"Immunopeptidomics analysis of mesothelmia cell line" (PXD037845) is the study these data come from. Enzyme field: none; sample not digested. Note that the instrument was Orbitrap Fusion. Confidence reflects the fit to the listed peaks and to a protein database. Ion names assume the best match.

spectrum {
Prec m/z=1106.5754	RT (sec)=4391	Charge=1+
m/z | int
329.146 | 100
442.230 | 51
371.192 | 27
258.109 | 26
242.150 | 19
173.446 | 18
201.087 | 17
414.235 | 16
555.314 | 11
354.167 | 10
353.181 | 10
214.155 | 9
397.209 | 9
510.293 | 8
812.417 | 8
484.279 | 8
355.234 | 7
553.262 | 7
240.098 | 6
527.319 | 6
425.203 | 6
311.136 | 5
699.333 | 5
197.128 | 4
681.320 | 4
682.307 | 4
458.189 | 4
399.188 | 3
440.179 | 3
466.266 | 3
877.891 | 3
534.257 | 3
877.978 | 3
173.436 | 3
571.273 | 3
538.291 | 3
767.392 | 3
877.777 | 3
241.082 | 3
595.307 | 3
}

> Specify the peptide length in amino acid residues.
A total of 9 residues.

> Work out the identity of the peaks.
{"b2": 201.087, "b3": 329.146, "b4": 442.230, "b5": 555.314, "b7": 812.417, "y4-H2O": 534.257, "b4-NH3": 425.203, "b5-NH3": 538.291, "a4": 414.235, "a5": 527.319, "internal-QI-CO": 214.155, "internal-EQ-H2O": 240.098, "internal-QI": 242.150, "internal-EQ": 258.109, "internal-EQI-H2O": 353.181, "internal-QII": 355.234, "internal-EQI": 371.192, "internal-EQII": 484.279}

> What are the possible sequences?
AEQIIQEIY [0.95]

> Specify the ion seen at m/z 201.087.
The m/z 201.087 peak is b2, meaning the first 2 residues (AE), charge 1+.

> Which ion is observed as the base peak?
The peak at m/z 329.146 is the ion b3, which here means the first 3 residues (AEQ), charge 1+.

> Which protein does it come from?
Transketolase (TKT, P29401), residues 267 to 275.